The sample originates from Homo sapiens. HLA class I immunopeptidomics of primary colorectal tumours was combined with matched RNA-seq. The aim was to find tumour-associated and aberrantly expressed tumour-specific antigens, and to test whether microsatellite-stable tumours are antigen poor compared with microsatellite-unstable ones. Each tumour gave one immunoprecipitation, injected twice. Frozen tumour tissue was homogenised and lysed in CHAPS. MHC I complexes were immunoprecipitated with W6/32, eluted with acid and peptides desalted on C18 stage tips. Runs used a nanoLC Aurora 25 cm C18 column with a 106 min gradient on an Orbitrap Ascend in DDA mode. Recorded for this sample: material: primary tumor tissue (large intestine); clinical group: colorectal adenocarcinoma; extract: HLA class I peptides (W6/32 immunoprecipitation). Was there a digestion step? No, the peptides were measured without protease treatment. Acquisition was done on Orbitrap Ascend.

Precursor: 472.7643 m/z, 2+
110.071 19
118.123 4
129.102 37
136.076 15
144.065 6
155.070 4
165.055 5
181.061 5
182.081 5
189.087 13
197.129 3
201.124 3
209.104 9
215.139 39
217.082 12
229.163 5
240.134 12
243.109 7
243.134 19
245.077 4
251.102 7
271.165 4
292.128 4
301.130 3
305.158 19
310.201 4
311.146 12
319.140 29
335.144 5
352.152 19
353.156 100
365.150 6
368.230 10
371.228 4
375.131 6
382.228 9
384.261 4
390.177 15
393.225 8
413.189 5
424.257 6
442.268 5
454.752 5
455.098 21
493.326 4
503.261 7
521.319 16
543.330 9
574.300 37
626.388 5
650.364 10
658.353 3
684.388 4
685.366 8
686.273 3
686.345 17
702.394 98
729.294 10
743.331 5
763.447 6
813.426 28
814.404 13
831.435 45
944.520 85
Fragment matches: y1 = 182.081, y2 = 319.140, y3 = 390.177, y4 = 503.261, y5 = 574.300, y6 = 702.394, y7 = 831.435, b2 = 243.134, b3 = 371.228, b4 = 442.268, b6 = 626.388, b7 = 763.447, b7 2+ = 382.228, y2-H2O = 301.130, y6-NH3 = 685.366, y7-H2O = 813.426, y7-NH3 = 814.404, b4-H2O = 424.257, a2 = 215.139, p = 944.520, internal AH = 209.104, internal KAIA = 384.261, internal AIAH = 393.225, imm. H = 110.071, imm. Y = 136.076
Proposed sequence: IEKAIAHY, probability 98%
Modifications: none | Formula: C44H69N11O12 | Theoretical neutral mass: 943.5127 Da | Error: +1.4 ppm | Cleavages seen: 7 of 7 | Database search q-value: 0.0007 | Precursor neutral mass: 943.514 Da